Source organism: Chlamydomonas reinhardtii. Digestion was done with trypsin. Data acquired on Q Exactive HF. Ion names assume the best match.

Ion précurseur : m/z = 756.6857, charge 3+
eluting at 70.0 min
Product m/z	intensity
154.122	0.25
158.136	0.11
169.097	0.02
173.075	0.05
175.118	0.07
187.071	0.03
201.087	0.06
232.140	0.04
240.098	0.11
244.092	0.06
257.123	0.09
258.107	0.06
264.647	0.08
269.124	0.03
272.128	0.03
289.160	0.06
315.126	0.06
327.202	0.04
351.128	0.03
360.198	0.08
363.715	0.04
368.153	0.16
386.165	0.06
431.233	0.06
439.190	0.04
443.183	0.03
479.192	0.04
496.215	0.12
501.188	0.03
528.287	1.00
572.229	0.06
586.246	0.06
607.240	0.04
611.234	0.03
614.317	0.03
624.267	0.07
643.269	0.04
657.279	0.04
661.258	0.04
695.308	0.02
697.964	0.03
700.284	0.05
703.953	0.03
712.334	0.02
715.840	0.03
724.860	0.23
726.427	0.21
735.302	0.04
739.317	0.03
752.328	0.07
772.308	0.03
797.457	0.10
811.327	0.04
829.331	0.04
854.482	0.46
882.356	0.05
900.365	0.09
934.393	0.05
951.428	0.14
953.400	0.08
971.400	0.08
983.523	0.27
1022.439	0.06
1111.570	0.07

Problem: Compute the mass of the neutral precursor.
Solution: A neutral mass of 2267.035 Da follows from (m/z − 1.00728) × 3.

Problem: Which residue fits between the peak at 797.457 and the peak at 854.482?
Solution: Subtraction gives 57.025, which matches the residue mass of glycine (G) (57.021).

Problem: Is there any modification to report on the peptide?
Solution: Yes, the following: butyrylation on K20.

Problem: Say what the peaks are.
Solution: 175.12 y(1) +R, 232.14 y(2) +G, 289.16 y(3) +G, 360.20 y(4) +A, 431.23 y(5) +A, 528.29 y(6) +P, 264.65 y(6)++, 726.43 y(7) +K[+70.0419], 363.72 y(7)++, 797.46 y(8) +A, 854.48 y(9) +G, 983.52 y(10) +E, 201.09 b(2) +AE, 586.25 b(7), 657.28 b(8) +A, 772.31 b(9) +D, 829.33 b(10) +G, 900.37 b(11) +A, 971.40 b(12) +A, 811.33 b(10)-H2O, 882.36 b(11)-H2O, 953.40 b(12)-H2O, 169.10 int PA, 187.07 int GE, 240.10 int EAG-H2O, 244.09 int GEG, 257.12 int AAGG, 258.11 int EAG, 315.13 int AGEG, 327.20 int GAK[+70.0419]

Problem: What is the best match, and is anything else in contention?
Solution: AEAGEGAADGAAADGAEGAK[+70.0419]PAAGGR - 0.90

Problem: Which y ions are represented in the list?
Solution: y1, y2, y3, y4, y5, y6, y7, y8, y9 and y10.